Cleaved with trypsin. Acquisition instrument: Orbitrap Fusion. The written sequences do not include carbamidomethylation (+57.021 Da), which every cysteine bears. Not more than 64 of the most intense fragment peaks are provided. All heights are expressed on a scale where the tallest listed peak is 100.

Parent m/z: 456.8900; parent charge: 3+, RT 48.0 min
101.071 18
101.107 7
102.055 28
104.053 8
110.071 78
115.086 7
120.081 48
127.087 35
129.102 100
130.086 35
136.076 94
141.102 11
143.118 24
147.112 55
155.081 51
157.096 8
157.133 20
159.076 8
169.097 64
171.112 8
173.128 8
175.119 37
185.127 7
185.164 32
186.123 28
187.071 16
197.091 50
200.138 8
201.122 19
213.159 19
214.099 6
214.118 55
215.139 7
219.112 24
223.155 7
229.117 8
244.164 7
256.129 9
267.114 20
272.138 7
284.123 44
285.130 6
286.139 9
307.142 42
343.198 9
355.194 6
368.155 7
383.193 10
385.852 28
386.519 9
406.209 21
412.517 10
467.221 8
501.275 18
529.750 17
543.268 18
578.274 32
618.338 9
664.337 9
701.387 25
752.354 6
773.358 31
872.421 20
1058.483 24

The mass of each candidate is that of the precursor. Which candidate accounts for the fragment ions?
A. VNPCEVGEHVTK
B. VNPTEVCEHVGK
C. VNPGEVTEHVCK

Answer C: VNPGEVTEHVCK. Count of matched b and y ions: 5 for A, 5 for B and 11 for C.

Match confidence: 99%
Assigned peaks: y1 = 147.112, y2 = 307.142, y3 = 406.209, y4 = 543.268, y4^2 = 272.138, y6 = 773.358, y7 = 872.421, y9 = 1058.483, y9^2 = 529.750, y10^2 = 578.274, y10^3 = 385.852, b2 = 214.118, y1-H2O = 129.102, y1-NH3 = 130.086, b2-NH3 = 197.091, a2 = 186.123, int. PGE = 284.123, int. GEV = 286.139, int. TEH = 368.155, int. PGEV = 383.193, int. VTEH = 467.221, immonium K = 101.107, immonium E = 102.055, immonium H = 110.071